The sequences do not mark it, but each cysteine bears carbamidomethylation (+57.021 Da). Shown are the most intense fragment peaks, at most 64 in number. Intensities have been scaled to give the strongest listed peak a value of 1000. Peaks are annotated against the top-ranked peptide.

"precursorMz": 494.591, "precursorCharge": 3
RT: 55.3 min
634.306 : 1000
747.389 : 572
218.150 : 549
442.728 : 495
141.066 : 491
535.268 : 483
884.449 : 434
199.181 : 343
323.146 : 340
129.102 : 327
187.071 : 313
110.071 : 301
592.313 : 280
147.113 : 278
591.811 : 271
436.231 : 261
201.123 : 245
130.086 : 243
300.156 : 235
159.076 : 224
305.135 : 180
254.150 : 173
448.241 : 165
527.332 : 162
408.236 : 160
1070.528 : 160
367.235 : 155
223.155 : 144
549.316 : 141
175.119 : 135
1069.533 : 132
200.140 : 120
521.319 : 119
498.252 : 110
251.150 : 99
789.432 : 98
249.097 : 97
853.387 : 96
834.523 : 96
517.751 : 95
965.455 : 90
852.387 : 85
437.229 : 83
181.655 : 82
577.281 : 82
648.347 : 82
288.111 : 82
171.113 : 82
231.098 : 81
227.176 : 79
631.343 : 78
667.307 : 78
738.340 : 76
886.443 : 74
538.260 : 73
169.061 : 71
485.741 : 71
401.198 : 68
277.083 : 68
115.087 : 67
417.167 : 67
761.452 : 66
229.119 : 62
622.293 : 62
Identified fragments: y1 +K = 147.113; y2 +A = 218.150; y4 +TE = 448.241; y5 +E = 577.281; y6 +G = 634.306; y7 +I = 747.389; y8 +H = 884.449; y8++ = 442.728; y10 +GQ = 1069.533; y10++ = 535.268; y11++ +I = 591.811; y12++ +L = 648.347; b2 +AD = 187.071; b3 +L = 300.156; y1-H2O = 129.102; y1-NH3 = 130.086; y2-H2O = 200.140; y2-NH3 = 201.123; b2-H2O = 169.061; a2 = 159.076; int IG = 171.113; int LI-CO = 199.181; int HI-CO = 223.155; int LI = 227.176; int DL = 229.119; int ET = 231.098; int HI = 251.150; int GQH = 323.146; int IGQH = 436.231; immonium H = 110.071; y11++ 13C = 592.313; y10 13C = 1070.528
Top hit: ADLIGQHIGETEAK
Posterior probability: 99%
Formula: C63H104N18O23 | Monoisotopic mass: 1480.7522 Da | Explained intensity: 71% | Backbone bonds with an ion: 10 of 13 | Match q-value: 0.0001 | Taxon: Mycobacterium tuberculosis

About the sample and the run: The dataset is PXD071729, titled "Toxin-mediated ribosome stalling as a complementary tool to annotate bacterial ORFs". Sample: Mycobacterium tuberculosis H37Rv. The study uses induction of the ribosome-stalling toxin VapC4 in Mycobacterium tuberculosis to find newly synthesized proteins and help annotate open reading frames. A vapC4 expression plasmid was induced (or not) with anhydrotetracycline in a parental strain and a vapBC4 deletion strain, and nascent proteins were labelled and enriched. Protease: trypsin. Mass spectrometer: Orbitrap Eclipse.